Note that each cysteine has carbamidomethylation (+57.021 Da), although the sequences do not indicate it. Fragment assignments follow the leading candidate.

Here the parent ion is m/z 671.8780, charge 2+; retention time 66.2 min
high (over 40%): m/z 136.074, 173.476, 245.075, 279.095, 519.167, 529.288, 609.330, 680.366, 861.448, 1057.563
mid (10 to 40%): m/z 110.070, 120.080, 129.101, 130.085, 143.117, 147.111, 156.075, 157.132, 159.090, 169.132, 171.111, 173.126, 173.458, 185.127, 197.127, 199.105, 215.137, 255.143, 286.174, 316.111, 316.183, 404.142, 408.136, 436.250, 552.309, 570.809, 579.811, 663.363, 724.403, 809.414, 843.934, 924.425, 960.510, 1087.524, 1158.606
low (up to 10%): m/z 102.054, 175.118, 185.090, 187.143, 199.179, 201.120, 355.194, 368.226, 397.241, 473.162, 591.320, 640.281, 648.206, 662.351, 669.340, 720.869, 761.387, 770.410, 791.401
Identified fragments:
* 102.054 = imm. E
* 129.101 = y1-H2O
* 130.085 = y1-NH3
* 147.111 = y1
* 157.132 = a2
* 185.127 = b2
* 286.174 = b3
* 529.288 = y9 2+
* 570.809 = y10-H2O 2+
* 579.811 = y10 2+
* 663.363 = parent-NH3 2+
* 669.340 = int. PVTEEL
* 861.448 = y7
* 960.510 = y8
* 1057.563 = y9
* 1158.606 = y10
Sequence: LATPVTEELLEK
Estimated probability: 90%
Alternatives: none
Formula: C60H103N13O21; Mass error: +1.7 ppm; Bond coverage: 5 of 11; Order not shown by the fragments: L1-A2, T6-E11

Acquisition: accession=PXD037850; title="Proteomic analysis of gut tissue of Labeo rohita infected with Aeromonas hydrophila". The sample is from Labeo rohita. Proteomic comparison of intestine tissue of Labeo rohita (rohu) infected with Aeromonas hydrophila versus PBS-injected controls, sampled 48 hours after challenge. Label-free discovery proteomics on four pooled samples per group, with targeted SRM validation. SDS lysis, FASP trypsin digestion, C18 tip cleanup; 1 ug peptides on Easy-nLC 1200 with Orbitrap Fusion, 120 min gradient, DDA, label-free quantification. Recorded for this sample: material: intestine tissue; treatment: vehicle (PBS injection); time: 48 hours post infection. enzyme=trypsin. The fragmentation method was HCD, and the measurements were made on Orbitrap Fusion.